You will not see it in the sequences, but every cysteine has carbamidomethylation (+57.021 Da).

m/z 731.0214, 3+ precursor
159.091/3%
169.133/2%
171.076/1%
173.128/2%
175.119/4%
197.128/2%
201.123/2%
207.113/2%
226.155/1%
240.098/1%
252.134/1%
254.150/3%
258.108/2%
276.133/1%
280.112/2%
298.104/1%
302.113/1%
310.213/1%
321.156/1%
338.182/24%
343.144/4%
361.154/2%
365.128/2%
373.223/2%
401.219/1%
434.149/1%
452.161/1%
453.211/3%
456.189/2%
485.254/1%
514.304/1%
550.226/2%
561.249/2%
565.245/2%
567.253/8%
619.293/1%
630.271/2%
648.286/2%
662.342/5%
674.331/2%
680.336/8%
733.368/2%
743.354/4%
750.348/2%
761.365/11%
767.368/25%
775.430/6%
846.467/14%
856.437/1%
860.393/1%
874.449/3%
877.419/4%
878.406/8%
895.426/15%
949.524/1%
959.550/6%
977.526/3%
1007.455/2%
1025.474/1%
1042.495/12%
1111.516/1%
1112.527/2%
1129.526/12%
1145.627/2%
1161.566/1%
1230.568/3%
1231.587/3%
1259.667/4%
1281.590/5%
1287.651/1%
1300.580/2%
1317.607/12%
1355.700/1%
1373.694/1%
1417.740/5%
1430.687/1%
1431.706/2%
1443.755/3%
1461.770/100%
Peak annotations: 175.119 [y1], 338.182 [y2], 453.211 [y3], 567.253 [y4], 680.336 [y5], 767.368 [y6], 895.426 [y7], 1042.495 [y8], 1129.526 [y9], 1230.568 [y10], 1317.607 [y11], 1430.687 [y12], 201.123 [b2], 361.154 [b3], 565.245 [b5], 761.365 [b7], 874.449 [b8], 321.156 [y2-NH3], 550.226 [y4-NH3], 750.348 [y6-NH3], 877.419 [y7-H2O], 878.406 [y7-NH3], 1025.474 [y8-NH3], 1111.516 [y9-H2O], 1300.580 [y11-NH3], 343.144 [b3-H2O], 743.354 [b7-H2O], 856.437 [b8-H2O], 173.128 [a2], 733.368 [a7], 169.133 [int(PV-CO)], 197.128 [int(PV)], 254.150 [int(GPV)], 276.133 [int(FQ)], 310.213 [int(PVI)], 365.128 [int(CFG)], 401.219 [int(FGPV)], 452.161 [int(SCFG)]
Proposed sequence: LSCFGPVISTSFQSINDYR (prob. 99%)
Molecular formula: C97H147N25O31S
Theoretical neutral mass: 2190.0416 Da
Precursor mass error: +0.4 ppm
Explained intensity: 50%
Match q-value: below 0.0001
Measured neutral mass: 2190.042 Da
Order taken from the database: L1-S2, F4-G5, P6-V7
Probable co-eluting peptide: EADWLALSSEIAR/2 at m/z 730.87, with 662.342 [y6], 775.430 [y7], 846.467 [y8], 959.550 [y9], 1145.627 [y10]

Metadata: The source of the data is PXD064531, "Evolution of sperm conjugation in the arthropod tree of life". Digestion protease: trypsin. Source instrument: Orbitrap Fusion Lumos.